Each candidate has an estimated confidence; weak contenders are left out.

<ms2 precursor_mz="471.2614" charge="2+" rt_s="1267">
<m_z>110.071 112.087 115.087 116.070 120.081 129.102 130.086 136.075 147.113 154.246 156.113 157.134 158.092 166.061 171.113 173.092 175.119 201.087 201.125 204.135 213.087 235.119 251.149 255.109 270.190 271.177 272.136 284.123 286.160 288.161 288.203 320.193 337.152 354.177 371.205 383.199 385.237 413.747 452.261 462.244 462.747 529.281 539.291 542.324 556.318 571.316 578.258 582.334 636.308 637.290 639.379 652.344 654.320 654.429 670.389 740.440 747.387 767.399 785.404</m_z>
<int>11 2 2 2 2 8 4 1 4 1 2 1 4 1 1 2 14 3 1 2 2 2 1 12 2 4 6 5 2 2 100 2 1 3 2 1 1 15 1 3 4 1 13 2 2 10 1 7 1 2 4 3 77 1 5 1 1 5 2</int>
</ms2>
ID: DRVPADLR
How sure: low
Other candidates: DRVPADIR (low)
The I/L forms fit the peaks equally well.
Measured neutral mass: 940.508 Da
Interpreted peaks, assuming the first:
immonium R-NH3	112.09
y(1)-NH3	158.09
y(1)	175.12
b(2)-NH3	255.11
y(2)-H2O	270.19
y(2)-NH3	271.18
b(2)	272.14
int(PAD)	284.12
y(5)++	286.16
y(2)	288.20
b(3)-NH3	354.18
b(3)	371.21
y(7)++	413.75
prec-NH3++	462.75
b(5)	539.29
y(5)	571.32
b(6)-H2O	636.31
b(6)-NH3	637.29
b(6)	654.32
y(6)	670.39
b(7)	767.40

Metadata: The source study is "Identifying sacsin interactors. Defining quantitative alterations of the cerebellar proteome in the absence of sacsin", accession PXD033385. The study covers Homo sapiens and Mus musculus. Proteins were cut into peptides with trypsin. The spectra were recorded with HCD fragmentation.